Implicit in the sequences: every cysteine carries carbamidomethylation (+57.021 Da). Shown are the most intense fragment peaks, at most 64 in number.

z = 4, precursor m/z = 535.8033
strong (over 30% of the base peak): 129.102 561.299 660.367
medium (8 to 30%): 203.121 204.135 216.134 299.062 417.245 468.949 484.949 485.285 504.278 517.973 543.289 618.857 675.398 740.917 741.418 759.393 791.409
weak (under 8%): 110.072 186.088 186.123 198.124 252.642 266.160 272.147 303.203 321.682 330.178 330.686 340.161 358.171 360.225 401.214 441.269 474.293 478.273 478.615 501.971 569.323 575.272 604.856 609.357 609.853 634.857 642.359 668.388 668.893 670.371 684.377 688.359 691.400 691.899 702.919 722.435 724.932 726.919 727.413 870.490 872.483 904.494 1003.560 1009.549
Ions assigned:
204.135,y2 +GK
303.203,y3 +V
360.225,y4 +G
417.245,y5 +G
504.278,y6 +S
252.642,y6^2
561.299,y7 +G
660.367,y8 +V
330.686,y8^2
791.409,y9 +M
904.494,y10 +I
1003.560,y11 +V
634.857,y13^2 +HK
691.400,y14^2 +L
726.919,y15^2 +A
484.949,y15^3
870.490,y18^2 +SSL
642.359,y20^3 +GQ
216.134,b2 +SK
401.214,b4 +GQ
575.272,b6 +SS
688.359,b7 +L
759.393,b8 +A
872.483,b9 +L
1009.549,b10 +H
569.323,b11^2 +K
618.857,b12^2 +V
675.398,b13^2 +I
740.917,b14^2 +M
129.102,y1-18
186.123,y2-18
543.289,y7-18
272.147,y7-18^2
321.682,y8-18^2
198.124,b2-18
609.853,b12-18^2
186.088,int GQ
266.160,int HK
110.072,imm(H)
485.285,y15^3 M+1
691.899,y14^2 M+1
741.418,b14^2 M+1
Peptide call: SKGQSSLALHKVIMVGSGGVGK (0.99)
PTMs: none; Precursor mass error: +0.3 ppm; Intensity explained: 79%; Bonds covered: 17 of 21; Protein match: Ras-related protein Ral-B (RALB, P11234); Organism: Homo sapiens; Measured neutral mass: 2139.184 Da

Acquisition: Origin (species): Homo sapiens. Digestion enzyme: trypsin. Acquired with HCD fragmentation.